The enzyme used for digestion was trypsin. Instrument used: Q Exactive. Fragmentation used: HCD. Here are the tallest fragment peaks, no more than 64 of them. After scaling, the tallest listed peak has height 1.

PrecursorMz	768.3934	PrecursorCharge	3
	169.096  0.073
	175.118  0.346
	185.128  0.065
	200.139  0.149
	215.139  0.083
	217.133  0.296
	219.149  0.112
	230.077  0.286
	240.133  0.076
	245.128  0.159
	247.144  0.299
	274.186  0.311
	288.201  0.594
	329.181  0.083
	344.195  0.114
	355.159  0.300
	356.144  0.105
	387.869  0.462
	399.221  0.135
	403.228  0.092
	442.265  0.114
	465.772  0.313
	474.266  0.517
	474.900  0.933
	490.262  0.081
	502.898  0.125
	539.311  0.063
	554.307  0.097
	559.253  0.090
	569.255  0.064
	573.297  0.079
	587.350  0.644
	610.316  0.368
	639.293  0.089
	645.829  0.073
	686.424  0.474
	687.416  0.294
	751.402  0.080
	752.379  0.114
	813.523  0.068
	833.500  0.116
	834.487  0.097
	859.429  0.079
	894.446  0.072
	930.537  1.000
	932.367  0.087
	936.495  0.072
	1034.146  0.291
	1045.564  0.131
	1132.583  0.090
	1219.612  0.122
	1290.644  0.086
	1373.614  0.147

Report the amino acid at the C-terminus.
Arginine, written R.

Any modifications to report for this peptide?
Modifications to report: none.

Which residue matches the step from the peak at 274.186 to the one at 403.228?
The residue matching the gap of 129.042 is glutamate (E), residue mass 129.043.

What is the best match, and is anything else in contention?
* AKELPAADFGGNSDPFVIAEVR (0.99)

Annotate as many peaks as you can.
ion	m/z
PA internal	169.096
y1	175.118
IA internal	185.128
b2	200.139
PF-CO internal	217.133
FV-CO internal	219.149
PAA internal	240.133
PF internal	245.128
FV internal	247.144
y2	274.186
b3	329.181
PFV internal	344.195
PAAD internal	355.159
y3	403.228
b4	442.265
y8++	465.772
y4	474.266
b5	539.311
y5	587.350
y6	686.424
y8	930.537
y9	1045.564

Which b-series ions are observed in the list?
b2, b3, b4 and b5.

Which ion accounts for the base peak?
The peak at m/z 930.537 comes from y8, that is, the last 8 residues (PFVIAEVR), charge 1+.